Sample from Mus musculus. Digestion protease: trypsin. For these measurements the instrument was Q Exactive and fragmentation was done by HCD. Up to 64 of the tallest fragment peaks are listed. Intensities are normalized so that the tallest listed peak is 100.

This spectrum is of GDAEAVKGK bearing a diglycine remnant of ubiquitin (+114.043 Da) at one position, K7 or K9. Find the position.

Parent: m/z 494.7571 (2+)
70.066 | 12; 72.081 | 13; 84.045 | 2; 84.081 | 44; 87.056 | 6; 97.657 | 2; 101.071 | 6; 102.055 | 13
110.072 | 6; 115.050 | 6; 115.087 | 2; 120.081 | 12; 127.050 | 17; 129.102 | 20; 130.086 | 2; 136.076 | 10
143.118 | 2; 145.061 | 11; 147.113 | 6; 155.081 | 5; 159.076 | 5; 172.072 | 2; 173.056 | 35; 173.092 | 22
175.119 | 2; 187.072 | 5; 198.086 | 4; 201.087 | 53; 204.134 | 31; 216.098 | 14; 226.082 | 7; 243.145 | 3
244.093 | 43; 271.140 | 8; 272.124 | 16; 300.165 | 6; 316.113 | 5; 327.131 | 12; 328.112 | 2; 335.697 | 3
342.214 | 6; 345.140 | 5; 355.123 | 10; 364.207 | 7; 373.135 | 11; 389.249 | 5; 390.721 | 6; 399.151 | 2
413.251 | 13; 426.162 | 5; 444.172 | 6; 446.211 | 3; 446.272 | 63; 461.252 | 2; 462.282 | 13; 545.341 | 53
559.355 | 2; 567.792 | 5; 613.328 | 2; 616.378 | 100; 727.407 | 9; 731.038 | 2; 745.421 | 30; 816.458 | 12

The site turns out to be K7: GDAEAVK[GG]GK. Looking at y1 at 147.113 and y2 at 204.134, the match is with K7, not with K9.

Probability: 0.99
Ions assigned:
147.113 y1 +K
204.134 y2 +G
446.272 y3 +K[GG]
545.341 y4 +V
616.378 y5 +A
745.421 y6 +E
816.458 y7 +A
173.056 b2 +GD
244.093 b3 +A
373.135 b4 +E
444.172 b5 +A
129.102 y1-H2O
130.086 y1-NH3
727.407 y6-H2O
364.207 y6-H2O^2
226.082 b3-H2O
355.123 b4-H2O
426.162 b5-H2O
145.061 a2
216.098 a3
345.140 a4
159.076 int(DA-CO)
173.092 int(AE-CO)
187.072 int(DA)
201.087 int(AE)
272.124 int(AEA)
300.165 int(K[GG]G)
316.113 int(DAE)
342.214 int(VK[GG])
413.251 int(AVK[GG])
72.081 immonium V
84.045 immonium E-H2O
84.081 immonium K-NH3
102.055 immonium E